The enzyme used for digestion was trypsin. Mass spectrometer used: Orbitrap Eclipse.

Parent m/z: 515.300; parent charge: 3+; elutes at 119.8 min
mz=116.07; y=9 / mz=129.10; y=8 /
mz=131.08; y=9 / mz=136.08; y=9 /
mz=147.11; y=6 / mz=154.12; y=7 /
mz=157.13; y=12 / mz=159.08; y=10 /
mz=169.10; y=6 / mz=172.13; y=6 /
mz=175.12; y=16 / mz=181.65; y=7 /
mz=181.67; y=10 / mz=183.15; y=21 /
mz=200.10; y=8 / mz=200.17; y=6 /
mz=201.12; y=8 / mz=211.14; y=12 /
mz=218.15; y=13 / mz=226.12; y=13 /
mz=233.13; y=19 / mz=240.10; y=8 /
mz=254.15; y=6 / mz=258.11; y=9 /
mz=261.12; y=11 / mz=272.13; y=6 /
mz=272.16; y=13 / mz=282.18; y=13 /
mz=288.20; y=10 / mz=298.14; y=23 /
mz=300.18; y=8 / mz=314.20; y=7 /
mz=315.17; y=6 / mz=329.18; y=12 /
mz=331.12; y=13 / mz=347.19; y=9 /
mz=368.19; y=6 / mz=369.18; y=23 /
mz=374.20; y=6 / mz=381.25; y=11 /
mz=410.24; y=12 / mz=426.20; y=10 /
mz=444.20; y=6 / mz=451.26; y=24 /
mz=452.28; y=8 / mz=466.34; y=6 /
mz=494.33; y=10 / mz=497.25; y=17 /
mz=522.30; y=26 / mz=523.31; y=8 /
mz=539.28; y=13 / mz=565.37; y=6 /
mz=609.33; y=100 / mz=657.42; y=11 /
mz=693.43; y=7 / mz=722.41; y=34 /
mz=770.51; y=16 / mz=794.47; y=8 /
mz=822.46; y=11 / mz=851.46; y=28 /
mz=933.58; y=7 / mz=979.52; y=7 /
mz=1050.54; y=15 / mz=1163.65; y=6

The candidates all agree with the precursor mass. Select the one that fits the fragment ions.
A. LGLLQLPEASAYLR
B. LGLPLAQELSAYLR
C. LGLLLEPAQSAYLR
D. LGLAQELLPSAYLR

Candidate B, LGLPLAQELSAYLR.

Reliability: very high
What each peak is: {"136.08": "imm. Y", "175.12": "y1", "254.15": "int(LSA-H2O)", "272.16": "int(LSA)", "282.18": "int(PLA)", "288.20": "y2", "381.25": "b4", "410.24": "int(PLAQ)", "451.26": "y3", "466.34": "a5", "494.33": "b5", "522.30": "y4", "539.28": "int(PLAQE)", "565.37": "b6", "609.33": "y5", "693.43": "b7", "722.41": "y6", "794.47": "a8", "822.46": "b8", "851.46": "y7", "979.52": "y8", "1050.54": "y9", "1163.65": "y10"}